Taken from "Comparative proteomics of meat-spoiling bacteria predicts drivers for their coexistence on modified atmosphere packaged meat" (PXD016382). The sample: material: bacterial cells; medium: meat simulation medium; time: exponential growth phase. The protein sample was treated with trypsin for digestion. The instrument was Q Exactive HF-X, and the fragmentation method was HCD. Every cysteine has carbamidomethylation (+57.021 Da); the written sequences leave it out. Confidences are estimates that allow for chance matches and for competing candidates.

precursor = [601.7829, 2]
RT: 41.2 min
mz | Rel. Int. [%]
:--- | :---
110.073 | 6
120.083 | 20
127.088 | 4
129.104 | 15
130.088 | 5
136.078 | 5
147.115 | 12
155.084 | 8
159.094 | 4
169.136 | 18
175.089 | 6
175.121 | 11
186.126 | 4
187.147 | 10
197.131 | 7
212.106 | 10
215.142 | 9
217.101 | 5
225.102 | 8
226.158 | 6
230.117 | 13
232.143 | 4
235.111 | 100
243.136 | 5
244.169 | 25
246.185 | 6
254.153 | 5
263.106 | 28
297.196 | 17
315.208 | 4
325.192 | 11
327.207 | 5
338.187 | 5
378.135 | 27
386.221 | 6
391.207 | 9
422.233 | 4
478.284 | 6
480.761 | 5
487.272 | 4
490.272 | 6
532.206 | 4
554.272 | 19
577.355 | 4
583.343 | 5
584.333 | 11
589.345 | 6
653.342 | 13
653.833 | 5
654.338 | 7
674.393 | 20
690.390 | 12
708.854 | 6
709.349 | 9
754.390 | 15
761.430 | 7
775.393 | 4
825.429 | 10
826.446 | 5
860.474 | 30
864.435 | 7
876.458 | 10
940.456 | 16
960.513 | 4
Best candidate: DFDATVYM[+15.9949]PK - firm, 99%
Mods: oxidation on M8
Chemical formula: C54H79N11O18S
Theoretical neutral mass: 1201.5325 Da
Mass error: +15.6 ppm
Explained intensity: 54%
From protein: 3-oxoacyl-[acyl-carrier-protein] synthase 2 (fabF, A0A2R7ZZI3)
Location: 54-63
Protein's organism: Carnobacterium divergens
Residues whose order the peaks leave open: D1-F2
Explained peaks: 147.115 = y1, 244.169 = y2, 391.207 = y3, 554.272 = y4, 653.342 = y5, 754.390 = y6, 825.429 = y7, 940.456 = y8, 263.106 = b2, 378.135 = b3, 129.104 = y1-18, 130.088 = y1-17, 226.158 = y2-18, 327.207 = y3-64, 490.272 = y4-64, 589.345 = y5-64, 690.390 = y6-64, 761.430 = y7-64, 876.458 = y8-64, 532.206 = b5-18, 235.111 = a2, 120.083 = F immonium, 136.078 = Y immonium